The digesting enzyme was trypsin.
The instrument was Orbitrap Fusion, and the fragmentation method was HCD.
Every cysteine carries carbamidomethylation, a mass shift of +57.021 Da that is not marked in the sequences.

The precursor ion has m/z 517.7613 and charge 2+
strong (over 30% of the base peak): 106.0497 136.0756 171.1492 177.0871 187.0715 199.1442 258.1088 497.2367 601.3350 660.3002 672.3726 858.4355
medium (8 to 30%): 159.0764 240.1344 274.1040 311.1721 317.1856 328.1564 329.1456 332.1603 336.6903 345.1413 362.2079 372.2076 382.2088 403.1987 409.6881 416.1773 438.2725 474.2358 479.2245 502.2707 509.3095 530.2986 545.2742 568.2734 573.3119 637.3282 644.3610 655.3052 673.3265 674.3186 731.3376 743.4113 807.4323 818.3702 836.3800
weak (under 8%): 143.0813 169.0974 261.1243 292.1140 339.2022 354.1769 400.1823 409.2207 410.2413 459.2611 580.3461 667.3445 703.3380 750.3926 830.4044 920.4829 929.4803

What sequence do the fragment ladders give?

Neutral mass 1033.508 Da (precursor m/z 517.7613, 2+).

y ions in order from the C-terminus, measured from water plus a proton (19.018):
y1 106.0497: +87.0319 = S
y2 177.0871: +71.0374 = A
y3 292.1140: +115.0269 = D
y ion 836.3800: +544.2660 = residues left unassigned
From the final y ion to the full peptide (MH+): 198.14 = possibly V + V

Starting from a proton (1.007), the b series reads from the N-terminus:
b2 199.1442: +198.1369 = possibly V + V
b3 362.2079: +163.0637 = Y
b4 459.2611: +97.0532 = P
b5 530.2986: +71.0375 = A
b6 601.3350: +71.0364 = A
b7 672.3726: +71.0376 = A
b8 743.4113: +71.0387 = A
b9 858.4355: +115.0242 = D
b10 929.4803: +71.0448 = A
End of the b ladder to MH+ - H2O: 87.02 = S

Reading, N- to C-terminus: {198.1369}YPAAAADAS (unresolved stretches are given as masses).

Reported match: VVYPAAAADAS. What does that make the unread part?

- VV: calculated 198.137, observed 198.1369
Calculated mass 1033.508 Da; observed 1033.508 Da.

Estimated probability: 0.99
Ions assigned:
106.0497,y1
136.0756,Imm-Y
143.0813,internal AA
159.0764,y2-18
169.0974,internal PA
171.1492,a2
177.0871,y2
187.0715,internal AD
199.1442,b2
240.1344,internal PAA
258.1088,internal AAD
261.1243,internal YP
274.1040,y3-18
292.1140,y3
311.1721,internal PAAA
329.1456,internal AAAD
332.1603,internal YPA
345.1413,y4-18
362.2079,b3
382.2088,internal PAAAA
403.1987,internal YPAA
416.1773,y5-18
459.2611,b4
497.2367,internal PAAAAD
530.2986,b5
601.3350,b6
655.3052,y8-18
672.3726,b7
743.4113,b8
818.3702,y9-18
836.3800,y9
858.4355,b9
929.4803,b10